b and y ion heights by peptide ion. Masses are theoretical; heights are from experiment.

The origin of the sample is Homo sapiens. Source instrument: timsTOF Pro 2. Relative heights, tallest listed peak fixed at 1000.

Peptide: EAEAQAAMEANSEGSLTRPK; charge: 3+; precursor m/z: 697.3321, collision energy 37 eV
330.130 : 755 b3
400.267 : 377 y3
401.167 : 333 b4
501.314 : 572 y4
529.225 : 1000 b5
544.788 : 862 y10^2+
580.307 : 767 y11^2+
600.262 : 642 b6
614.398 : 516 y5
644.828 : 384 y12^2+
671.299 : 428 b7
701.430 : 585 y6
710.348 : 579 y13^2+
745.867 : 686 y14^2+
758.452 : 692 y7
781.386 : 1000 y15^2+
802.340 : 138 b8
845.415 : 541 y16^2+
880.933 : 767 y17^2+
887.495 : 352 y8
945.455 : 604 y18^2+
974.527 : 415 y9
980.973 : 377 y19^2+
1002.420 : 289 b10
1088.569 : 365 y10
1159.607 : 132 y11
1288.649 : 195 y12
1419.690 : 340 y13
1476.591 : 138 b15

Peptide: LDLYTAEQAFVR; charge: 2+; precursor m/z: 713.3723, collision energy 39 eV
229.118 : 372 b2
274.187 : 504 y2
342.202 : 395 b3
492.293 : 821 y4
505.266 : 289 b4
606.313 : 344 b5
620.352 : 257 y5
677.350 : 239 b6
749.394 : 519 y6
806.393 : 293 b7
820.431 : 720 y7
921.479 : 1000 y8
1084.542 : 514 y9
1197.626 : 353 y10
1312.653 : 271 y11

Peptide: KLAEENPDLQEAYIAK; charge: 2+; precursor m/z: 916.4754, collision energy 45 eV
565.334 : 613 y5
571.309 : 559 b5
685.352 : 699 b6
822.436 : 1000 y7
897.431 : 258 b8
935.520 : 215 y8
1147.599 : 807 y10
1267.616 : 409 b11
1338.654 : 419 b12
1390.685 : 538 y12
1501.717 : 591 b13

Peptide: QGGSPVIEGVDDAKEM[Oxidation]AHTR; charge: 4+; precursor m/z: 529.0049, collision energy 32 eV
330.141 : 466 b4
413.226 : 1000 y3
427.194 : 466 b5
480.240 : 442 y8^2+
484.263 : 577 y4
526.262 : 479 b6
595.267 : 656 y10^2+
639.346 : 307 b7
644.801 : 583 y11^2+
673.312 : 491 y12^2+
737.833 : 245 y13^2+
760.341 : 570 y6
768.389 : 393 b8
888.436 : 288 y7
959.473 : 147 y8
1189.527 : 123 y10

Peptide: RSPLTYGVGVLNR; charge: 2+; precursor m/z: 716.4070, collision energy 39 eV
402.246 : 353 y3
714.426 : 659 y7
718.388 : 906 b6
874.478 : 871 b8
877.489 : 541 y8
931.500 : 612 b9
978.537 : 106 y9
1030.568 : 447 b10
1143.652 : 847 b11
1188.674 : 106 y11
1257.695 : 1000 b12
1275.706 : 471 y12

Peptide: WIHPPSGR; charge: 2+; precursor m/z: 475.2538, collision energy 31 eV
300.171 : 565 b2
416.225 : 524 y4
437.230 : 418 b3
513.278 : 1000 y5
650.337 : 369 y6
763.421 : 229 y7

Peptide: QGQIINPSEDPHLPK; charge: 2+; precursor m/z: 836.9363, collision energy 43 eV
244.166 : 348 y2
314.146 : 809 b3
357.250 : 200 y3
427.230 : 1000 b4
540.314 : 678 b5
591.361 : 452 y5
654.357 : 322 b6
838.442 : 843 b8
922.463 : 565 y8
1019.516 : 513 y9
1082.511 : 617 b10
1133.559 : 435 y10
1246.643 : 409 y11
1359.727 : 78 y12

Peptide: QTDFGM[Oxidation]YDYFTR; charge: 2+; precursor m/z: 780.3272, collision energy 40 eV
345.140 : 505 b3
423.235 : 649 y3
492.209 : 660 b4
586.298 : 505 y4
701.325 : 1000 y5
864.389 : 516 y6
1011.424 : 742 y7
1068.446 : 516 y8
1137.419 : 402 b9
1215.514 : 340 y9
1330.541 : 526 y10

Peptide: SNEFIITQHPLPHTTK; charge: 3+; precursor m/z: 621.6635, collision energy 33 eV
331.125 : 771 b3
349.208 : 695 y3
478.193 : 678 b4
580.315 : 822 y10^2+
583.320 : 542 y5
591.277 : 652 b5
636.857 : 1000 y11^2+
693.399 : 805 y12^2+
766.933 : 780 y13^2+
793.457 : 856 y7
831.454 : 627 y14^2+
930.516 : 466 y8
1058.574 : 449 y9
1070.526 : 365 b9
1272.706 : 178 y11

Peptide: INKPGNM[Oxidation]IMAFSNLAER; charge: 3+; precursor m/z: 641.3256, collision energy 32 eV
178.618 : 58 b3^2+
228.134 : 578 b2
356.229 : 662 b3
375.199 : 448 y3
386.195 : 656 b7^2+
418.717 : 597 y7^2+
442.737 : 695 b8^2+
454.235 : 377 y8^2+
488.283 : 279 y4
510.303 : 688 b5
519.755 : 422 y9^2+
543.775 : 1000 b10^2+
602.326 : 539 y5
624.346 : 292 b6
689.358 : 455 y6
735.347 : 734 y13^2+
771.382 : 273 b7
783.874 : 903 y14^2+
836.426 : 695 y7
847.921 : 351 y15^2+
884.466 : 565 b8
904.943 : 974 y16^2+
907.463 : 571 y8
1015.506 : 370 b9
1038.504 : 344 y9
1086.543 : 513 b10
1151.588 : 260 y10
1233.612 : 396 b11
1566.740 : 227 y14